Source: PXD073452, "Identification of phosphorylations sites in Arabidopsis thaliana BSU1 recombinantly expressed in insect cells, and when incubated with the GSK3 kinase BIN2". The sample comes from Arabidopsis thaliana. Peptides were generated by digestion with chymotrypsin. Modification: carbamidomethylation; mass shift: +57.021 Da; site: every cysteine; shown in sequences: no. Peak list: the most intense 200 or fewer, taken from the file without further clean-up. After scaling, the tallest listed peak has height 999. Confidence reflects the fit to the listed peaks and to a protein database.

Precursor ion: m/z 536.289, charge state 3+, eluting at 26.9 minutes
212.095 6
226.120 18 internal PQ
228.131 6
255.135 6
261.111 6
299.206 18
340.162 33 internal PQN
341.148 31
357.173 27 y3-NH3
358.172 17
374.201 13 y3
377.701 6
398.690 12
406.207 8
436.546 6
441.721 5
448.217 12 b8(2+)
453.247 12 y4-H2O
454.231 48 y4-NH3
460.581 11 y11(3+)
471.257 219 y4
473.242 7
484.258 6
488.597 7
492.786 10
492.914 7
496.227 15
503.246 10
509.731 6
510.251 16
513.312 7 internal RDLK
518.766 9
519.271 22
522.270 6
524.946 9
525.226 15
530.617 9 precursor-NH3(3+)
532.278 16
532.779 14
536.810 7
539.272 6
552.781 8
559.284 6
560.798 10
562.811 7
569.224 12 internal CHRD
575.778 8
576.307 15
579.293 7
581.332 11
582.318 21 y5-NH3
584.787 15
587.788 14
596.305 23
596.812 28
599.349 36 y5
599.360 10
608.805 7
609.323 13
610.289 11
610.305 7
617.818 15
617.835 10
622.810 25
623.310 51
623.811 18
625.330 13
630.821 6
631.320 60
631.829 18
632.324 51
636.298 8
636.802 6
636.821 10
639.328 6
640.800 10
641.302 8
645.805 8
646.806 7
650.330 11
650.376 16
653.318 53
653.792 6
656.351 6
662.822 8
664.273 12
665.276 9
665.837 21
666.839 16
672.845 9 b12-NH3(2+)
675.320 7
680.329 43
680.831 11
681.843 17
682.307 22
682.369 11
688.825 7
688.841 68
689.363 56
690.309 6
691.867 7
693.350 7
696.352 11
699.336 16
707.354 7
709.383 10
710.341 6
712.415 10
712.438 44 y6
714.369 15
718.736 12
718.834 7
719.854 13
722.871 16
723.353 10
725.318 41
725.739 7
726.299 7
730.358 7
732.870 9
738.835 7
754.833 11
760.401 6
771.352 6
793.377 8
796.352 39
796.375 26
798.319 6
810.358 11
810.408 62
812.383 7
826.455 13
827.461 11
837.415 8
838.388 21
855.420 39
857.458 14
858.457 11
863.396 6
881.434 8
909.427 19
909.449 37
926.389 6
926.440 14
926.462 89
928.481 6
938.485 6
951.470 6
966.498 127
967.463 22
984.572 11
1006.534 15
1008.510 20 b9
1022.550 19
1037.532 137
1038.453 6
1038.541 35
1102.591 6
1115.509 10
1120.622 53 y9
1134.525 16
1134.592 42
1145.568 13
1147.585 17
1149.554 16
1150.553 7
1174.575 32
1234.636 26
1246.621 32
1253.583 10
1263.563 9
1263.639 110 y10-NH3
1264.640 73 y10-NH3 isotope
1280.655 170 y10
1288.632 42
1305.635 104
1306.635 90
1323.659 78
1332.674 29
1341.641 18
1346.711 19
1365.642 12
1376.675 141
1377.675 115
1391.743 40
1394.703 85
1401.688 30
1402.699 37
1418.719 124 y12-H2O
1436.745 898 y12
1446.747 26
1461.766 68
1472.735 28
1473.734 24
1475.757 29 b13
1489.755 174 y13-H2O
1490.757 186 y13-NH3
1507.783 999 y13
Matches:
- VAGVCHRDLKPQNL [confident]
Intensity explained: 49% | Bond coverage: 10 of 13 | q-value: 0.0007 | Cleavage: one end was not made by the enzyme | Order not shown by the fragments: H6-D8, Q12-N13